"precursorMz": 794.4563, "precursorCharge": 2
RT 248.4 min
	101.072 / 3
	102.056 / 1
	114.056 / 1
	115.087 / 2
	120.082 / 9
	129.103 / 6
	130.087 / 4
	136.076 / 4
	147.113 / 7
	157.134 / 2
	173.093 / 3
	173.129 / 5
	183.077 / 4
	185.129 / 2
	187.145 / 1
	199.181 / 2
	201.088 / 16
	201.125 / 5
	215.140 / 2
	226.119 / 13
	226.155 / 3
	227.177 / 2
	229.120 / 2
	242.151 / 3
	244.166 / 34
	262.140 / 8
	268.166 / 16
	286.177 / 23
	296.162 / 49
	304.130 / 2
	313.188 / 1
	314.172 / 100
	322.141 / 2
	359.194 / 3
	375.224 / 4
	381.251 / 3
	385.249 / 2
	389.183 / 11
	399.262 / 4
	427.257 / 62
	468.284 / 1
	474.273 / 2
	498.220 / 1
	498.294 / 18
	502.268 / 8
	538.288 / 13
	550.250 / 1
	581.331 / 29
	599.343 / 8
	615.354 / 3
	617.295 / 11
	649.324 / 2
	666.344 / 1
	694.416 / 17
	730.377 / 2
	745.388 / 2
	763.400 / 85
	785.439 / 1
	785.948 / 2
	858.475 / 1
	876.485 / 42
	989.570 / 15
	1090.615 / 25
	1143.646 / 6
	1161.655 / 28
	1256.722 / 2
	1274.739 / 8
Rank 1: (ac)-ASLLATIIPQYLDK
Estimated probability: 0.99
PTMs: acetylation on the N-terminus | Formula: C74H122N16O22 | Precursor error: +3.8 ppm | Measured neutral mass: 1586.898 Da
Fragment matches: 314.172 -> b3; 763.400 -> y6; 427.257 -> b4; 296.162 -> b3-18; 876.485 -> y7; 581.331 -> y10^2+; 1161.655 -> y10; 1090.615 -> y9; 286.177 -> a3; 498.294 -> b5; 694.416 -> y12^2+; 201.088 -> b2; 989.570 -> y8; 538.288 -> y4; 226.119 -> internal PQ; 617.295 -> internal PQYLD; 389.183 -> internal PQY; 502.268 -> internal IPQY; 1274.739 -> y11; 262.140 -> y2; 599.343 -> b6; 147.113 -> y1; 129.103 -> y1-18; 1143.646 -> y10-18; 173.129 -> internal SL-28; 201.125 -> internal SL; 183.077 -> b2-18; 375.224 -> y3; 399.262 -> a4; 136.076 -> imm. Y; 130.087 -> y1-17; 101.072 -> imm. Q; 173.093 -> a2; 649.324 -> y5-17; 1256.722 -> y11-18; 199.181 -> internal LL-28; 745.388 -> y6-18; 215.140 -> internal TI; 185.129 -> internal LA; 227.177 -> internal LL; 157.134 -> internal LA-28; 385.249 -> internal SLLA; 229.120 -> internal LD; 785.948 -> p-17^2+; 858.475 -> y7-18; 666.344 -> y5; 114.056 -> b1; 187.145 -> internal TI-28

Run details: The sample originates from Homo sapiens. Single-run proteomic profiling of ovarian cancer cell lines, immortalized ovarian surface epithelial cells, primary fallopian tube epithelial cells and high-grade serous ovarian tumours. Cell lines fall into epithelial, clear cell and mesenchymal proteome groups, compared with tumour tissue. Experimental condition: material: cell line; clinical group: cervical cancer; strain: ME180C13. The experiment used HCD for fragmentation.